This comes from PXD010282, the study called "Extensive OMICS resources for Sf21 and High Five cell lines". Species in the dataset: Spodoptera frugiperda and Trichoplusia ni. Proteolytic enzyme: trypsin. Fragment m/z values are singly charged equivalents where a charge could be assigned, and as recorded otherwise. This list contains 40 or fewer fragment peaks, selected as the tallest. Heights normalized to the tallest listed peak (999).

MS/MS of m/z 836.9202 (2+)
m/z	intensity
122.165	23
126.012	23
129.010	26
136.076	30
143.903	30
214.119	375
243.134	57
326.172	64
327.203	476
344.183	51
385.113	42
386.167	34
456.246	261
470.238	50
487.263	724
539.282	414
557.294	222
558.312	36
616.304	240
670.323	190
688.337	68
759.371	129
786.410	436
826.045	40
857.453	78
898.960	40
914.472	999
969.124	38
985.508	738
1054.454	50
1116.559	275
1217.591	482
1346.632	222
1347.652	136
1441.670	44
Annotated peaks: y9 = 914.472; y10 = 985.508; y4 = 487.263; y12 = 1217.591; b3 = 327.203; y7 = 786.410; b5-H2O = 539.282; b2 = 214.119; y11 = 1116.559; b4 = 456.246; y5 = 616.304; y13 = 1346.632; b5 = 557.294; b6-H2O = 670.323; b7 = 759.371; y8 = 857.453; b6 = 688.337; LET-H2O internal = 326.172; LE internal = 243.134; LET internal = 344.183; y4-NH3 = 470.238
Top candidate: [Carbamyl]-AVLETMAGAGLEPTNR
Match probability: 90%
Not ruled out: none
PTMs: carbamylation on the N-terminus | Precursor mass error: +0.5 ppm | Explained intensity: 92% | Backbone bonds with an ion: 10 of 15 | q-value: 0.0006 | Source protein: Leucine-rich PPR motif-containing protein, mitochondrial (LOC113497831, A0A7E5VYJ3) | Position in protein: 229-244 | Measured neutral mass: 1671.826 Da | Order not shown by the fragments: A1-V2, G10-L11, P13-R16